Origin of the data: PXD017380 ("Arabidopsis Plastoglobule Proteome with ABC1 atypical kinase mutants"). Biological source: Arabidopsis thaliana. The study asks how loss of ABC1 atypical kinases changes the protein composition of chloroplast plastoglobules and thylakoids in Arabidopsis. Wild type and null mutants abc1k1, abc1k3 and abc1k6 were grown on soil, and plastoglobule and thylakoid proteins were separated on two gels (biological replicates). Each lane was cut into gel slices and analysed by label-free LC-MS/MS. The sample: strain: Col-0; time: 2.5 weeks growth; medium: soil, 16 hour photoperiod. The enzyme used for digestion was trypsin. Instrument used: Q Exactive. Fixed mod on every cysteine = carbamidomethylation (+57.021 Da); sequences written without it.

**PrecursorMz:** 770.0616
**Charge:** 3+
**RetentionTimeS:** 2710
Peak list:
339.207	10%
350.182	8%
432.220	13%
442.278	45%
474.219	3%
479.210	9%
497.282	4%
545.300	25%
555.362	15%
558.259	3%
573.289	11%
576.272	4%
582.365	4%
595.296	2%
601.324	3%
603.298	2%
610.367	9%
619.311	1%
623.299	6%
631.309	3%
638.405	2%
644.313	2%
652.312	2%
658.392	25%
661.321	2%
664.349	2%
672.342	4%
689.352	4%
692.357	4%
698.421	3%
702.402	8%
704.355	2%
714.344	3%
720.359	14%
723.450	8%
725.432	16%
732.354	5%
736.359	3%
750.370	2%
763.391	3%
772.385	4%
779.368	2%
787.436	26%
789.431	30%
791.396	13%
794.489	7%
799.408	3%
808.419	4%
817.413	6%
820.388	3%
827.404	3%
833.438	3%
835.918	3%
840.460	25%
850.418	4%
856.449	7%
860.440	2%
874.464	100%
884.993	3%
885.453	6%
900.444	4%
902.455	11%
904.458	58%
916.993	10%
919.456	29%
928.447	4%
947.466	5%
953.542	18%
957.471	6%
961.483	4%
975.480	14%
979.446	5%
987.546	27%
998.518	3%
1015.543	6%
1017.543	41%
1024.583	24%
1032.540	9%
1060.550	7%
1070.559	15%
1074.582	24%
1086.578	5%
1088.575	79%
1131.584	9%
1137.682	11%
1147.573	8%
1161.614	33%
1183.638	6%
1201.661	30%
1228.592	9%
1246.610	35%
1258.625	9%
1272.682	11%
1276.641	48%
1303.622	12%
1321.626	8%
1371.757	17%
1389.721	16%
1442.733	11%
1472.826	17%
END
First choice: SKEEVFAQIDSSLSELLQER
Confidence in the match: 99%
Other contenders: none
Calculated mass: 2307.1594 Da
Error: +1.5 ppm
Explained intensity: 37%
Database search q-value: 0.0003
Stretches of unproven order: S1-E4, Q18-R20
Fragment assignments:
874.464 → y7+
1276.641 → y11+
1161.614 → y10+
919.456 → b8+
987.546 → y8+
787.436 → y6+
658.392 → y5+
545.300 → y4+
1074.582 → y9+
1389.721 → y12+
720.359 → b6+
432.220 → y3+
791.396 → b7+
1303.622 → b12-H2O+
573.289 → b5+
1258.625 → y11-H2O+
1032.540 → b9+
1147.573 → b10+
1321.626 → b12+
856.449 → y7-H2O+
474.219 → b4+
661.321 → b12++
652.312 → b12-H2O++